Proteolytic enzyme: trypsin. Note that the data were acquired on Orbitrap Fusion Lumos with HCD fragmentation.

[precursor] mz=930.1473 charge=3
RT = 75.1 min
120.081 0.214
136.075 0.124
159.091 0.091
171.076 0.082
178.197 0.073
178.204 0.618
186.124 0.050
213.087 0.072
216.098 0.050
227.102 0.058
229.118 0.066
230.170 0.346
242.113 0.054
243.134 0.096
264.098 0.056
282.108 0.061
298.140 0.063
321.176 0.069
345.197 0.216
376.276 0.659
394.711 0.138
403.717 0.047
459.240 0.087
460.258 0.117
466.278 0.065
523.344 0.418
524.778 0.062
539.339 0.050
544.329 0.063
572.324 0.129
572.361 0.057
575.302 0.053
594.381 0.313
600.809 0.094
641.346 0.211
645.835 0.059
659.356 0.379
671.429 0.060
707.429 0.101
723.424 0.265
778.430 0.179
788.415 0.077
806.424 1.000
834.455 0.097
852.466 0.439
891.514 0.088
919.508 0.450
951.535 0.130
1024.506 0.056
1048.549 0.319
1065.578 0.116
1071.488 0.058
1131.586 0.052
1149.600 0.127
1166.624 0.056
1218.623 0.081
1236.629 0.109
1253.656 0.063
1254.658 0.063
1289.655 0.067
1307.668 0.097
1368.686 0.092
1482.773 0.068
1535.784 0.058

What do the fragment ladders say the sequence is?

Charge 3+ and m/z 930.1473 put the neutral mass of the precursor at 2787.420 Da.

We read the y series from the C-terminus, starting from water plus a proton (19.018):
y1 376.276: +357.258 = K(+229.16)
y2 523.344: +147.068 = F
y3 594.381: +71.037 = A
y4 723.424: +129.043 = E
y5 852.466: +129.042 = E
y6 951.535: +99.069 = V
y7 1065.578: +114.043 = N
y8 1166.624: +101.046 = T
y9 1253.656: +87.032 = S
y10 1368.686: +115.030 = D
MH+ minus the last y ion: 1419.74 = a gap that this step does not resolve

b series, read from the N-terminus, beginning at a proton (1.007):
b1 345.197: +344.190 = tentatively D, after taking off the terminal +229.16
b2 459.240: +114.043 = N
b3 572.324: +113.084 = L/I
b4 659.356: +87.032 = S
b5 806.424: +147.068 = F
b6 919.508: +113.084 = L/I
b7 1048.549: +129.041 = E
b8 1149.600: +101.051 = T
b9 1236.629: +87.029 = S
b10 1307.668: +71.039 = A
b12 1535.784: +228.116 = perhaps D + L/I, or E + V (order unknown)

Between the cleavages of b 1307.668 and y 1368.686, by the precursor mass: 113.08 = L/I

Sequence with mass gaps: <gap 344.190>NLSFLETSALDSTNVEEAFK[TMT6plex]. L = Leu or Ile.

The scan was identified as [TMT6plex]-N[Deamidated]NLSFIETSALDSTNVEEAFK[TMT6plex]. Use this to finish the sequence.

- [TMT6plex]-N[Deamidated]: calculated 344.190, observed 344.190
Total: 2787.422 Da calculated, 2787.420 Da from the precursor.

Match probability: 0.95
Peak annotations:
| m/z | ion |
|---|---|
| 120.08 | immonium F |
| 216.10 | int TN |
| 229.12 | int LD |
| 230.17 | intact tag |
| 243.13 | int IE |
| 345.20 | b1+ |
| 376.28 | y1+ |
| 459.24 | b2+ |
| 523.34 | y2+ |
| 524.78 | y7-NH3++ |
| 544.33 | a3+ |
| 572.32 | b3+ |
| 575.30 | y8-NH3++ |
| 594.38 | y3+ |
| 641.35 | b4-H2O+ |
| 659.36 | b4+ |
| 723.42 | y4+ |
| 778.43 | a5+ |
| 788.42 | b5-H2O+ |
| 806.42 | b5+ |
| 834.46 | y5-H2O+ |
| 852.47 | y5+ |
| 891.51 | a6+ |
| 919.51 | b6+ |
| 951.54 | y6+ |
| 1048.55 | b7+ |
| 1065.58 | y7+ |
| 1131.59 | b8-H2O+ |
| 1149.60 | b8+ |
| 1166.62 | y8+ |
| 1218.62 | b9-H2O+ |
| 1236.63 | b9+ |
| 1253.66 | y9+ |
| 1254.66 | y9+ iso1 |
| 1289.66 | b10-H2O+ |
| 1307.67 | b10+ |
| 1368.69 | y10+ |
| 1535.78 | b12+ |